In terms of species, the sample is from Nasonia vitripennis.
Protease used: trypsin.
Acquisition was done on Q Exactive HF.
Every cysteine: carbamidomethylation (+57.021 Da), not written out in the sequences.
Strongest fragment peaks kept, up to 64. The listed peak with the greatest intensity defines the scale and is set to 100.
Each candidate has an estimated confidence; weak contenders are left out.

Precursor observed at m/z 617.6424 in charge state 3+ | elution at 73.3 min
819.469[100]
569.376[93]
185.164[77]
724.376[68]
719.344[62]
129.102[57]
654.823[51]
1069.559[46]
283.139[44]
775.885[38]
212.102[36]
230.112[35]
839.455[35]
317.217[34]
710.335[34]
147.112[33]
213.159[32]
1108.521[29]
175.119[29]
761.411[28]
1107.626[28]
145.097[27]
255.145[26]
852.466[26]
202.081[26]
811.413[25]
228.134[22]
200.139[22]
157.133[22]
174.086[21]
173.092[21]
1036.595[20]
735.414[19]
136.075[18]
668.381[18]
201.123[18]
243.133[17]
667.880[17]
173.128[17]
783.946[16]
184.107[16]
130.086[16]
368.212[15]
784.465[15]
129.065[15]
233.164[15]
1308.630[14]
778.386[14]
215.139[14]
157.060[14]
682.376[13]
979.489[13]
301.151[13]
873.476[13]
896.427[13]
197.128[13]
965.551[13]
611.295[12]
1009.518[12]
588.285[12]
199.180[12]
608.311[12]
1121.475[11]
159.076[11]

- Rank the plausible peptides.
  AGTAIESIEEDFRN[Deamidated]GLK, probability 98%

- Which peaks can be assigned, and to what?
  y_1 = 147.112, y_3 = 317.217, y_6 = 735.414, y_6++ = 368.212, y_8 = 979.489, y_9 = 1108.521, y_11 = 1308.630, y_11++ = 654.823, y_12++ = 719.344, y_13++ = 775.885, y_14++ = 811.413, b_2 = 129.065, b_3 = 230.112, b_4 = 301.151, b_13++ = 710.335, y_1-H2O = 129.102, y_1-NH3 = 130.086, b_3-H2O = 212.102, b_4-H2O = 283.139

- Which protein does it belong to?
  Alpha-actinin, sarcomeric (A0A7M7QDL0), residues 47 to 63; number of other genes with the same peptide: 2.